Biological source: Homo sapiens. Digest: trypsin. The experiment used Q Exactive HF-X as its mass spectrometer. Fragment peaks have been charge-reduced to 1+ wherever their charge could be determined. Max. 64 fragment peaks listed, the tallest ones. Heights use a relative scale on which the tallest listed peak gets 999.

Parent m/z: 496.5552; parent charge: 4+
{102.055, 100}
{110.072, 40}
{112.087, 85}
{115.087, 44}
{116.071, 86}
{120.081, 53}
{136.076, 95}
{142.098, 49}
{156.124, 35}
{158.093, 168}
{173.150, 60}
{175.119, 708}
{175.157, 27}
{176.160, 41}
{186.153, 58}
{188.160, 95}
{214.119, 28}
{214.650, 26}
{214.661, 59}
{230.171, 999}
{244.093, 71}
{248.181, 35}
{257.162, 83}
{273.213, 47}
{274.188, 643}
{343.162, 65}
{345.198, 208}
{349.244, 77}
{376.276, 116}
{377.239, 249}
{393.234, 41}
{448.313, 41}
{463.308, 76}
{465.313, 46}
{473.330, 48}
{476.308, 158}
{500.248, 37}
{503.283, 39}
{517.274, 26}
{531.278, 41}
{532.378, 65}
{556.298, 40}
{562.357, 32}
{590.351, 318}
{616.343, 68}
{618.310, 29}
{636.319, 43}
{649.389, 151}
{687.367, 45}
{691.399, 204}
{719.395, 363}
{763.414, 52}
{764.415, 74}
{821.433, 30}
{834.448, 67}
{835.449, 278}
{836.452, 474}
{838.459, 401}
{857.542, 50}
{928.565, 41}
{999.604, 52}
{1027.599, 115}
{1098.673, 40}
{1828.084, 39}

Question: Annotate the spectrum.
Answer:
175.119,y1
532.378,y2
857.542,y5
393.234,b1
556.298,b2
1027.599,b4
158.093,y1-NH3
999.604,a4
102.055,E immonium
112.087,R-NH3 immonium
136.076,Y immonium
230.171,cleaved tag

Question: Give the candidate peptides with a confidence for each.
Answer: (tmt)-YYNK(tmt)VPVEK(tmt)R
Probability correct: 99%

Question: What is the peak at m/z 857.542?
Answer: m/z 857.542, ion y5, the last 5 residues (PVEKR), charge 1+.

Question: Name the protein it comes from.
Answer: DNA topoisomerase 1 (TOP1, P11387), residues 537 to 546.